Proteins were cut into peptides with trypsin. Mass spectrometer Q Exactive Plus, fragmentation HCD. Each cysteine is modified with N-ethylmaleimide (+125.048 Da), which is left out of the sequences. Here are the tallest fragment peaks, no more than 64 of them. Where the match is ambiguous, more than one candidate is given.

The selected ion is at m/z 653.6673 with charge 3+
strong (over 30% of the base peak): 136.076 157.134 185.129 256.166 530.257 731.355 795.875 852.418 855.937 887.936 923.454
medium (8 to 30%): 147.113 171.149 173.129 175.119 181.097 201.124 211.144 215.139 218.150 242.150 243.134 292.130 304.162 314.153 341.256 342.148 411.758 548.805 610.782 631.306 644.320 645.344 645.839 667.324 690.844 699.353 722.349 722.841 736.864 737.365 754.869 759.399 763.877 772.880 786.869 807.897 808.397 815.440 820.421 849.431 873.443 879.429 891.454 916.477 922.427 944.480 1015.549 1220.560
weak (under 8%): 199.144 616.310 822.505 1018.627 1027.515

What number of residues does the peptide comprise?
Its length is 17 residues.

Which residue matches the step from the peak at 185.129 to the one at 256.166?
The peaks are 71.037 apart, matching alanine (A) with residue mass 71.037.

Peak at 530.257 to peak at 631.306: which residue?
The residue matching the gap of 101.049 is threonine (T), residue mass 101.048.

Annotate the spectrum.
a2 (157.134), y1 (175.119), b2 (185.129), internal-LE-CO (215.139), internal-QL (242.150), internal-LE (243.134), b3 (256.166), y2 (304.162), y4 (530.257), y10^2 (610.782), y5 (631.306), y11^2 (667.324), y12-CH4SO^2 (699.353), y12-H2O^2 (722.349), y12-NH3^2 (722.841), y12^2 (731.355), y6 (759.399), y13-CH4SO^2 (763.877), y13-H2O^2 (786.869), y13^2 (795.875), y14-CH4SO^2 (820.421), y14^2 (852.418), y15-CH4SO^2 (855.937), y7 (873.443), y15-NH3^2 (879.429), y15^2 (887.936), y16-CH4SO^2 (891.454), y16^2 (923.454), y8 (944.480), y9-CH4SO (1027.515), y10 (1220.560)

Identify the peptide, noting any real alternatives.
IAALEQLEM(+15.99)ANKTPEER 0.99

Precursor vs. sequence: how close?
+1.1 ppm, based on a calculated m/z of 653.6666.

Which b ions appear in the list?
b2 and b3.

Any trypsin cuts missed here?
1, namely after K12.

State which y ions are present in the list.
y1, y2, y4, y5, y6, y7, y8, y10, y11, y12, y13, y14, y15 and y16.